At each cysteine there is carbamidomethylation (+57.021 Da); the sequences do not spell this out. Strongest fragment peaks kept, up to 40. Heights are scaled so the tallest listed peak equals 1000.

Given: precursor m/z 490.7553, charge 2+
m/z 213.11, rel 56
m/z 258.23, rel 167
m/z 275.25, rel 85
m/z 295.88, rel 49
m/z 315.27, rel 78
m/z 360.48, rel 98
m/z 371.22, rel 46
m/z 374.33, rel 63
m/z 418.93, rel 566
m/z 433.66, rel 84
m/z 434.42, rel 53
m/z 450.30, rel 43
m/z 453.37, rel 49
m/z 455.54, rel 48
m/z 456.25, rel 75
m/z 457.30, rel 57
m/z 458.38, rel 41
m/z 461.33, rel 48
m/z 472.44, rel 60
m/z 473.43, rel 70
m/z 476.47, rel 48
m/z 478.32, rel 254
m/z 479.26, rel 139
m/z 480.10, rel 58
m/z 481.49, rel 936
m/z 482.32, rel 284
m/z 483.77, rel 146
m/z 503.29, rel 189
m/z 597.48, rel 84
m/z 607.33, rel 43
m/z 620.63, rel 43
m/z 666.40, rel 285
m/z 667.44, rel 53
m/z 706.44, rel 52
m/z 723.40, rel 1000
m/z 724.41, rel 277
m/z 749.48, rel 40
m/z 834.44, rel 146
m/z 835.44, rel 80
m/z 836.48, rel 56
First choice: SGLGYEVQK [secure, 99%]
Molecular formula: C43H69N11O15 | Calculated mass: 979.4975 Da | Explained intensity: 70% | Bond coverage: 7 of 8 | Protein: Calponin-homology (CH) domain-containing protein (A0A8W8N8L9) | Taxon: Magallana gigas | Neutral mass: 979.496 Da | Order taken from the database: S1-G2
Annotated peaks: 275.25 y2, 374.33 y3, 503.29 y4, 666.40 y5, 723.40 y6, 418.93 y7(2+), 258.23 b3, 315.27 b4, 478.32 b5, 607.33 b6, 834.44 b8, 450.30 a5, 481.49 p-H2O(2+), 667.44 y5 isotope, 724.41 y6 isotope, 835.44 b8 isotope

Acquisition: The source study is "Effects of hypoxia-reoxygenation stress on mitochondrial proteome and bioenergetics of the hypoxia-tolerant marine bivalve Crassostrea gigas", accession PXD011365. Sampled organism(s): Magallana gigas. Sample conditions: material: gill mitochondria; extract: phosphoprotein-enriched mitochondrial proteins. Enzyme used for proteolysis: trypsin. Fragment m/z values are accurate only to about 0.5.